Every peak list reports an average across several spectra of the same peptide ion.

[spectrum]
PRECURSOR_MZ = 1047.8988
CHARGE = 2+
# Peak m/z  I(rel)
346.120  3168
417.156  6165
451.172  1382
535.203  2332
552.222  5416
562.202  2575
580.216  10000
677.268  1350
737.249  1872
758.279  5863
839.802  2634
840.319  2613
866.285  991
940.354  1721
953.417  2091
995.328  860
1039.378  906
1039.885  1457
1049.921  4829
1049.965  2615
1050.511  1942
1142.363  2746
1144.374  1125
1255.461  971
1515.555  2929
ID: SEEAYPYLM(ox)EEGDC(cam)DDR (99%)
Order not shown by the fragments: S1-E3, G12-R17
Peak annotations:
737.249,y(6)
866.285,y(7)
995.328,y(8)
1142.363,y(9)
1255.461,y(10)
1515.555,y(12)
758.279,y(12)^2+
839.802,y(13)^2+
346.120,b(3)
417.156,b(4)
580.216,b(5)
677.268,b(6)
840.319,b(7)
953.417,b(8)
562.202,b(5)-H2O
552.222,a(5)
1039.378,p-NH3^2+
1039.885,p-NH3^2+ iso1

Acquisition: This sample is of Zea mays origin. Fragmentation technique: CID.